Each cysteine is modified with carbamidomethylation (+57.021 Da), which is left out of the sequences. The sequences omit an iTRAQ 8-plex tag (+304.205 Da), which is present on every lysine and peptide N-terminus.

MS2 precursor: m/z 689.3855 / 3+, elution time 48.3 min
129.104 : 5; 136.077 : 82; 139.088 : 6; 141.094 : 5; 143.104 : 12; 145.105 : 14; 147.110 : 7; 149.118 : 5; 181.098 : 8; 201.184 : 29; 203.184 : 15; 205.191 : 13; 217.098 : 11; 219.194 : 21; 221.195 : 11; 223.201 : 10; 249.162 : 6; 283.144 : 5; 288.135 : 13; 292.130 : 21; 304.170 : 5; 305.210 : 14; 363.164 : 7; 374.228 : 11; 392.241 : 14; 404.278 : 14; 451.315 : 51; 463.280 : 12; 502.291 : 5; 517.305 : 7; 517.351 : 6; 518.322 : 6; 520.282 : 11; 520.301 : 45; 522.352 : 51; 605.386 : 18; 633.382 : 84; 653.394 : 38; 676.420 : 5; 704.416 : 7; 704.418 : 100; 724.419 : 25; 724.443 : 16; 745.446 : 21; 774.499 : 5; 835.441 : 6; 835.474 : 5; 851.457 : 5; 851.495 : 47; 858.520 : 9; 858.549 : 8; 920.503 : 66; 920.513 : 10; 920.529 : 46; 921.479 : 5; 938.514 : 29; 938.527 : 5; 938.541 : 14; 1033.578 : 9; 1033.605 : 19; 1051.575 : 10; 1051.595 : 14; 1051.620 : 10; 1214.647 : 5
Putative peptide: SAGLAFSLYQAMAK
Confidence: 99%
Formula: C80[13C]14H152N22[15N]2O25S | Calculated mass: 2065.1492 Da | Mass error: -7.0 ppm | Bond coverage: 12 of 13 | Taxon: Felis catus | Measured neutral mass: 2065.135 Da | Order not fixed by the main ion series: Y9-Q10
Interpreted peaks: 136.077 [Imm-Y] | 292.130 [int YQ] | 305.210 [whole tag] | 363.164 [int YQA] | 392.241 [b_1] | 451.315 [y_1] | 463.280 [b_2] | 502.291 [b_3-H2O] | 520.301 [b_3] | 522.352 [y_2] | 605.386 [a_4] | 633.382 [b_4] | 653.394 [y_3] | 704.418 [b_5] | 724.443 [y_4] | 835.474 [y_5-NH3] | 851.495 [b_6] | 920.513 [b_7-H2O] | 938.527 [b_7] | 1033.578 [precursor 2+] | 1033.605 [b_8-H2O] | 1051.620 [b_8]

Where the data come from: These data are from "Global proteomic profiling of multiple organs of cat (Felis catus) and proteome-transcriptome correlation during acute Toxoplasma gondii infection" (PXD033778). Origin (species): Felis catus. The sample: time: 7 days post-infection. The protease here was trypsin. Spectra from TripleTOF 5600.